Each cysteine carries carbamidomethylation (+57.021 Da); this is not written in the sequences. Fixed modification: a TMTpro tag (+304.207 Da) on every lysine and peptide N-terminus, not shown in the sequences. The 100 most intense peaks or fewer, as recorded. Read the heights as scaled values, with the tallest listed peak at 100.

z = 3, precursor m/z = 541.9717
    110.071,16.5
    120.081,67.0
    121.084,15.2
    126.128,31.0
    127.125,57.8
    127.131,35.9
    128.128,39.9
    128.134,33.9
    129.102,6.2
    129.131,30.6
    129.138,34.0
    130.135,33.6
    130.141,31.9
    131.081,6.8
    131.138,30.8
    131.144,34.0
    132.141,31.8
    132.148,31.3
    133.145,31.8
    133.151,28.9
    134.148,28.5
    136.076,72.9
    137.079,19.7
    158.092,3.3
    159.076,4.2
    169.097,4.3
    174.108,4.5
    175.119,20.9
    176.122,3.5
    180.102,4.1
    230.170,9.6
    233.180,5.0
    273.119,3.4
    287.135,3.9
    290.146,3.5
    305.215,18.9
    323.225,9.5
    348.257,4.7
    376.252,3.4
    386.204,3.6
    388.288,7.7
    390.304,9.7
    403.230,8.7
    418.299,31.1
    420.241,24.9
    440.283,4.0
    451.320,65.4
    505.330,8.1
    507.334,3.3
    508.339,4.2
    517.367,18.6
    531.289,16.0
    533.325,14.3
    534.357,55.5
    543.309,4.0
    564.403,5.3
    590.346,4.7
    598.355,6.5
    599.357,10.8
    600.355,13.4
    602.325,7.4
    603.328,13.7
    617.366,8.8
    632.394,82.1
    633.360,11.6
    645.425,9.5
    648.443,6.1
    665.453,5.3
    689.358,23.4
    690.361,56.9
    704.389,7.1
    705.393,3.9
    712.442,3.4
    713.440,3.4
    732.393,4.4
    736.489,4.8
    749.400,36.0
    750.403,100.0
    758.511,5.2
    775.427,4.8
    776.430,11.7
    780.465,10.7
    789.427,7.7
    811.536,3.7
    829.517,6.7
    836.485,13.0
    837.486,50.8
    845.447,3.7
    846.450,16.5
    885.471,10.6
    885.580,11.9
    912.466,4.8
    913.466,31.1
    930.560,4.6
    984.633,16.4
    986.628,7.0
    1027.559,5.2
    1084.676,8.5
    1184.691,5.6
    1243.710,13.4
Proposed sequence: LVDFGVSAQLDR
Est. probability: 99%
Mods: only the fixed ones; Monoisotopic mass: 1622.8953 Da; Precursor mass error: -1.2 ppm; Bond coverage: 11 of 11; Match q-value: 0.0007; Observed mass: 1622.893 Da
Ions assigned: [(120.081, "imm(F)"), (121.084, "imm(F) M+1"), (126.128, "reporter"), (127.125, "reporter"), (127.131, "reporter"), (128.128, "reporter"), (128.134, "reporter"), (129.131, "reporter"), (129.138, "reporter"), (130.135, "reporter"), (130.141, "reporter"), (131.138, "reporter"), (131.144, "reporter"), (132.141, "reporter"), (132.148, "reporter"), (133.145, "reporter"), (133.151, "reporter"), (134.148, "reporter"), (158.092, "y1-NH3"), (175.119, "y1"), (176.122, "y1 M+1"), (273.119, "y2-NH3"), (287.135, "int. SAQ"), (290.146, "y2"), (305.215, "whole tag"), (386.204, "y3-NH3"), (390.304, "a1"), (403.230, "y3"), (418.299, "b1"), (517.367, "b2"), (531.289, "y4"), (602.325, "y5"), (632.394, "b3"), (689.358, "y6"), (836.485, "b5"), (845.447, "y8")]

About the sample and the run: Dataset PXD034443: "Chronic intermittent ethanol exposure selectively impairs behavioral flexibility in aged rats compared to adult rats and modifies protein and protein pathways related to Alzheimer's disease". Source organism: Rattus norvegicus. Sample details: material: hippocampus; time: young adult (8 weeks old at start); tmt mix: ethanol gavage and water gavage rats; fraction: 7. The protease here was trypsin. Mass spectrometer used: Q Exactive HF.